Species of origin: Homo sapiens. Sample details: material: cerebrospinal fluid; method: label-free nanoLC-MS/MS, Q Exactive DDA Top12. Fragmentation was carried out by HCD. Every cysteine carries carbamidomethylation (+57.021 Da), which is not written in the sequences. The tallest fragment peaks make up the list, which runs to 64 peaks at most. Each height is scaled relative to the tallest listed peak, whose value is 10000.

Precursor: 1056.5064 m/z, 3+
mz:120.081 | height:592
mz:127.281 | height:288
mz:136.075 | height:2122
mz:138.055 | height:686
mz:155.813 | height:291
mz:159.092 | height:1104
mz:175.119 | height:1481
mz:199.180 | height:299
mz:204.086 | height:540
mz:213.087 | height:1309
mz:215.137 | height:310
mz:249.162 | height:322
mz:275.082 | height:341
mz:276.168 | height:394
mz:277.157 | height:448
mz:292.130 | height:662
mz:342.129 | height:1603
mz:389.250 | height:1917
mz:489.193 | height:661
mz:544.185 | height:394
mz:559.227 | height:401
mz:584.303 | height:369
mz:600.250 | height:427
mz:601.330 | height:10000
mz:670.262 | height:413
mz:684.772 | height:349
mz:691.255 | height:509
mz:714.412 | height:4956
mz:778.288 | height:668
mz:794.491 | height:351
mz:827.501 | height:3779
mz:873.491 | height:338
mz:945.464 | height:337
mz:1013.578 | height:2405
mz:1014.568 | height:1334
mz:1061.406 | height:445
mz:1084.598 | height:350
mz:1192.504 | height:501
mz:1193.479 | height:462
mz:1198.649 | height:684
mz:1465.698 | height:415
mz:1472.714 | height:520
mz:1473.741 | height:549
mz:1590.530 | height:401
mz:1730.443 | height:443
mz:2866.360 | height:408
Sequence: SDPDEFSSDVLLYQVNCNAWLLPDLTR
Reliability: almost certain, 99%
Modifications: only the fixed ones
Elemental formula: C140H211N35O47S
Error: +1.8 ppm
Intensity explained: 81%
Source protein: Multiple epidermal growth factor-like domains protein 8 (MEGF8, Q7Z7M0)
Position in protein: 1804-1830
Species: Homo sapiens
Order not shown by the fragments: S1-E5, S8-L11, L12-V15, N16-C17, P23-D24
Annotated peaks: 175.119 [y1], 276.168 [y2], 389.250 [y3], 601.330 [y5], 714.412 [y6], 827.501 [y7], 1013.578 [y8], 1084.598 [y9], 1198.649 [y10], 1472.714 [y12], 544.185 [b5], 691.255 [b6], 778.288 [b7], 1192.504 [b11], 584.303 [y5-NH3], 1061.406 [b10-H2O], 213.087 [internal-DP], 215.137 [internal-LT], 275.082 [internal-NC], 277.157 [internal-LY], 292.130 [internal-YQ], 342.129 [internal-PDE], 489.193 [internal-PDEF], 120.081 [immonium F], 136.075 [immonium Y], 159.092 [immonium W]